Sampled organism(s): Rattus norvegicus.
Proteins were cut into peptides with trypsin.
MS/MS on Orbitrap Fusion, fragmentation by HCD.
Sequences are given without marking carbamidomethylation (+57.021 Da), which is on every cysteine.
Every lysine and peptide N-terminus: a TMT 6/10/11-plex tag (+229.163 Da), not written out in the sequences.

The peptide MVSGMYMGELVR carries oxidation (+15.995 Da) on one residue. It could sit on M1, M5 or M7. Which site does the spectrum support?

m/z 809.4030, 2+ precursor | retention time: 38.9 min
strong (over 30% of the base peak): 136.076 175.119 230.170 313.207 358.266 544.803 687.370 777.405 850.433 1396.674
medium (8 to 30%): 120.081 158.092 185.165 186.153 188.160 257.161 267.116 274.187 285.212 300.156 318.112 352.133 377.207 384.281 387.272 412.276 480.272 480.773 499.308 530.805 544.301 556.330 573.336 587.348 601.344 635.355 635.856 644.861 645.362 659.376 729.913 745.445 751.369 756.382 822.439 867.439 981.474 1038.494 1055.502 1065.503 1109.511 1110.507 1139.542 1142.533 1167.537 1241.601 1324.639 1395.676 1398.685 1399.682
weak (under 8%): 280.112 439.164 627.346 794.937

The ion evidence from y(9)+ at 1055.502, y(10)+ at 1142.533 and y(11)+ at 1241.601 matches a modified M1 and not a modification on M5. The observation of y(9)+ at 1055.502, y(10)+ at 1142.533 and y(11)+ at 1241.601 is consistent with M1 and inconsistent with M7. M1 carries the modification: M(ox)VSGMYMGELVR.

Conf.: 99%
Explained peaks: imm. Y = 136.08; y(1)-NH3+ = 158.09; y(1)+ = 175.12; cleaved tag = 230.17; y(2)-NH3+ = 257.16; y(2)+ = 274.19; internal-GEL = 300.16; internal-MGE = 318.11; internal-GMY = 352.13; b(1)+ = 377.21; y(3)+ = 387.27; b(2)-CH4SO+ = 412.28; internal-SGMY = 439.16; b(3)-CH4SO+ = 499.31; b(4)-CH4SO+ = 556.33; y(5)+ = 573.34; b(5)-CH4SO+ = 687.37; b(5)+ = 751.37; p-CH4SO++ = 777.41; b(6)-CH4SO+ = 850.43; y(7)+ = 867.44; b(7)-CH4SO+ = 981.47; b(8)-CH4SO+ = 1038.49; y(9)+ = 1055.50; y(10)+ = 1142.53; b(9)-CH4SO+ = 1167.54; y(11)+ = 1241.60